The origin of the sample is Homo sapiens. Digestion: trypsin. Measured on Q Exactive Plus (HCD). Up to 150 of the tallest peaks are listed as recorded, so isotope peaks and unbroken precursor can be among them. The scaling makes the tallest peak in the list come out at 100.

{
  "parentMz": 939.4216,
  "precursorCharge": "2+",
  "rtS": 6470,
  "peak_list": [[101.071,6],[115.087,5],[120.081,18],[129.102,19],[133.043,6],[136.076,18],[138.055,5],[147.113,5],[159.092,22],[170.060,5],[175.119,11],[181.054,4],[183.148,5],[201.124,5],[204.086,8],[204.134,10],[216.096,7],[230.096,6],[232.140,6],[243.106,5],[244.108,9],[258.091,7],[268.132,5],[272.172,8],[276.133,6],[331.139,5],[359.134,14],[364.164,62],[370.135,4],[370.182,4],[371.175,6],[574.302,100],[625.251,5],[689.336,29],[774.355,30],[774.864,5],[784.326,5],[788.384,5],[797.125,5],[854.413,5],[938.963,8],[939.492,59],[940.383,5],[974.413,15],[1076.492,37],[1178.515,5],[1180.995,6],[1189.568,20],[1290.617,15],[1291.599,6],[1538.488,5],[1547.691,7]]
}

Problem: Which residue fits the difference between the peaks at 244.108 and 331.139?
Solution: The gap amounts to 87.031; the matching residue is serine (S) at residue mass 87.032.

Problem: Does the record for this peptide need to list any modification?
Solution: Affirmative: carbamidomethylation on C5, carbamidomethylation on C8 and carbamidomethylation on C14.

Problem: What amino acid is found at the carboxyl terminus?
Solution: Lysine, i.e. K.

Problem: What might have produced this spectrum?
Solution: WGSPC(+57.02)TLC(+57.02)QVDPIC(+57.02)GK
Confidence: 0.99
Next best: nothing close

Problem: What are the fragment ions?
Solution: 101.071 = imm Q; 129.102 = y(1)-H2O; 133.043 = imm C(cam); 147.113 = y(1); 159.092 = imm W; 204.134 = y(2); 230.096 = internal PC(+57.02)-CO; 244.108 = b(2); 258.091 = internal PC(+57.02); 331.139 = b(3); 364.164 = y(3); 371.175 = internal PIC(+57.02); 574.302 = y(5); 689.336 = y(6); 774.355 = y(13)++; 774.864 = y(13)++ iso1; 1076.492 = y(9); 1189.568 = y(10); 1290.617 = y(11); 1547.691 = y(13)

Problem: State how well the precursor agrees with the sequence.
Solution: Theory gives m/z 939.4208; the error is then +0.9 ppm.

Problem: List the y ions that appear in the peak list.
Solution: y1, y2, y3, y5, y6, y9, y10, y11 and y13.

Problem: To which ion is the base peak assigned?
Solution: Ion: y(5). m/z: 574.302. Corresponds to the last 5 residues (PICGK), charge 1+.

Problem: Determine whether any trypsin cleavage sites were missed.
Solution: Zero missed sites.